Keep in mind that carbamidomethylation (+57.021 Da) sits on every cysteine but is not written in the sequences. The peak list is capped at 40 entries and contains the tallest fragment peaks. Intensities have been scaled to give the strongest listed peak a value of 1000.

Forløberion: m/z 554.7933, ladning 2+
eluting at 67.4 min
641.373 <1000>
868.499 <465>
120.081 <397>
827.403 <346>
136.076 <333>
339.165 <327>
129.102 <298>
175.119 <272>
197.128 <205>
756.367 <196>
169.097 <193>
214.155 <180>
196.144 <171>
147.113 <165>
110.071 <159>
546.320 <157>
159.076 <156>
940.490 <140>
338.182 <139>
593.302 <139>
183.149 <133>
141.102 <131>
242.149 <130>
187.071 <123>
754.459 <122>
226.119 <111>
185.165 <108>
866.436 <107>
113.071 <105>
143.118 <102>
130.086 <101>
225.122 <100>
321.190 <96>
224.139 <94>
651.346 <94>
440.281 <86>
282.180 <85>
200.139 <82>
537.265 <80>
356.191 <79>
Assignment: APIAYSFPSR
Chance of being right: 0.99
Mods: none; Calculated monoisotopic mass: 1107.5713 Da; Taxon: Tenebrio molitor; Precursor neutral mass: 1107.572 Da; Residues whose order the peaks leave open: A1-P2, S6-S9
Explained peaks: y1+ (175.119), y5+ (593.302), y6+ (756.367), y7+ (827.403), y8+ (940.490), b2+ (169.097), b3+ (282.180), a2+ (141.102), immonium F (120.081), immonium Y (136.076)
Another precursor seems to contribute: QLNLPQIQR (2+, m/z 555.33): b2+ (242.149), b3+ (356.191), y5+ (641.373), y6+ (754.459), y7+ (868.499)

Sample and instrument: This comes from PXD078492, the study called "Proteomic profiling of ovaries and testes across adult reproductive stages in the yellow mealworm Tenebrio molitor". organism=Tenebrio molitor. The sample: material: ovary; time: 1 days post-eclosion. Peptides were generated by digestion with trypsin. The measurements used Q Exactive HF as the mass spectrometer and HCD for fragmentation.